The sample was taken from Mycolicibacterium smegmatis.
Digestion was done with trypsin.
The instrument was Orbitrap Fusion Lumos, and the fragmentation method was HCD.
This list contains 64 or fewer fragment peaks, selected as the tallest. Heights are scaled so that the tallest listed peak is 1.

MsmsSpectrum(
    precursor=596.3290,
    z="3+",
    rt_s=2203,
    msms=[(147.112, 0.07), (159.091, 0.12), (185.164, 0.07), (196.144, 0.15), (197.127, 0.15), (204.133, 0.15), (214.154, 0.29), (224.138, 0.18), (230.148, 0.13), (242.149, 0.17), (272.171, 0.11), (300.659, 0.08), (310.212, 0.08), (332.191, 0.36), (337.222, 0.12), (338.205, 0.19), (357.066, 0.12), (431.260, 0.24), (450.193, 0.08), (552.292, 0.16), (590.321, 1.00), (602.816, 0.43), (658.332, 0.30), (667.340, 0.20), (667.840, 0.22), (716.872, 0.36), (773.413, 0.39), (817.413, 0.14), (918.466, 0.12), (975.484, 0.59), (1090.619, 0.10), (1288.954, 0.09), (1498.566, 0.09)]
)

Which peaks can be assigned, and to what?
y1 at 147.112 | y2 at 204.133 | y4 at 332.191 | y5 at 431.260 | y8 at 817.413 | y9 at 918.466 | y10 at 975.484 | y11 2+ at 552.292 | y12 2+ at 602.816 | y13 2+ at 667.340 | y14 2+ at 716.872 | y15 2+ at 773.413 | b2 at 242.149 | y6-NH3 2+ at 300.659 | y13-H2O 2+ at 658.332 | b2-H2O at 224.138 | b3-H2O at 337.222 | b3-NH3 at 338.205 | a2 at 214.154 | parent-H2O 3+ at 590.321 | internal TK at 230.148 | immonium W at 159.091 | y13 2+ isotope at 667.840

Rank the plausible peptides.
  QLLVETKGTEAWVGAGK | very high

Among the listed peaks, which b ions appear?
b2.

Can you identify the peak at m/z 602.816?
The peak at m/z 602.816 is assigned to y12 2+, which represents the last 12 residues (TKGTEAWVGAGK), charge 2+.